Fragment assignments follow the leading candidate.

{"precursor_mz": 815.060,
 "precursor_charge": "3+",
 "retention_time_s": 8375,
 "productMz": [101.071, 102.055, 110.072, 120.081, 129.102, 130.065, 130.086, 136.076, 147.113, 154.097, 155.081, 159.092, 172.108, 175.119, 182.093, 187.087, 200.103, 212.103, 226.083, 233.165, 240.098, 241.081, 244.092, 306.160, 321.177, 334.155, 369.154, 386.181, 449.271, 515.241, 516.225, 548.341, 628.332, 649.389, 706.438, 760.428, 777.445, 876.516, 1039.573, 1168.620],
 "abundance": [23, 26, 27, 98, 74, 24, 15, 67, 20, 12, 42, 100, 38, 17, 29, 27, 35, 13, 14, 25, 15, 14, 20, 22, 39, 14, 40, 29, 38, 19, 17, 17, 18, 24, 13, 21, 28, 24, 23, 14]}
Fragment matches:
147.113 y1
321.177 y3
449.271 y4
548.341 y5
649.389 y6
777.445 y7
876.516 y8
1039.573 y9
1168.620 y10
200.103 b2
386.181 b3
129.102 y1-H2O
130.086 y1-NH3
182.093 b2-H2O
369.154 b3-NH3
515.241 b4-H2O
516.225 b4-NH3
101.071 a1
172.108 a2
226.083 int. EN-H2O
244.092 int. EN
306.160 int. WF-CO
334.155 int. WF
102.055 Imm-E
120.081 Imm-F
136.076 Imm-Y
159.092 Imm-W
Call: QAWFIENEEQEYVQTVKSSK
Match confidence: probable, 90%
Modified residues: none
Intensity explained: 77%
Taxon: Homo sapiens
Precursor neutral mass: 2442.158 Da

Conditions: Species sampled: Homo sapiens. Sample conditions: material: peripheral blood mononuclear cells; treatment: inflammatory stimulation plus dexamethasone; extract: cytoplasmic proteins. The enzyme used for digestion was trypsin. The method of fragmentation was HCD.